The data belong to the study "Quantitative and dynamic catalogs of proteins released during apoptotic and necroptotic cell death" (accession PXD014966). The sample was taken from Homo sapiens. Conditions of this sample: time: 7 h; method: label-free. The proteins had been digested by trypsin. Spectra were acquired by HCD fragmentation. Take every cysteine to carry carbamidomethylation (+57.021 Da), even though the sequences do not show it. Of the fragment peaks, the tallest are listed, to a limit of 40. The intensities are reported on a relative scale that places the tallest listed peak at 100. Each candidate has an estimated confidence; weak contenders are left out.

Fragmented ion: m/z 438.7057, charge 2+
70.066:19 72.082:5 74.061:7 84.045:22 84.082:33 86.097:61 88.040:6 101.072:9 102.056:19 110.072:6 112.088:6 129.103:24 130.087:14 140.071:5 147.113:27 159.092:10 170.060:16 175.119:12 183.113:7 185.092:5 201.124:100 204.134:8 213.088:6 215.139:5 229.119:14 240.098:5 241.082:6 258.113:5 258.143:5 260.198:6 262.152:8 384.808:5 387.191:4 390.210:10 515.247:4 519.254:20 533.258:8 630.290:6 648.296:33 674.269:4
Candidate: DLEEQSR
ID confidence: 98%
Modifications: none
Elemental formula: C34H57N11O16
Precursor mass error: -1.9 ppm
Share of listed intensity explained: 56%
Bond coverage: 5 of 6
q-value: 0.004
Taxon: Homo sapiens
Neutral mass: 875.397 Da
Order not fixed by the main ion series: D1-L2
Annotated peaks: {"84.045": "imm E-H2O", "86.097": "imm L/I", "88.040": "a1", "101.072": "imm Q", "102.056": "imm E", "112.088": "imm R-NH3", "175.119": "y1", "201.124": "a2", "229.119": "b2", "262.152": "y2", "390.210": "y3", "519.254": "y4", "630.290": "y5-H2O", "648.296": "y5"}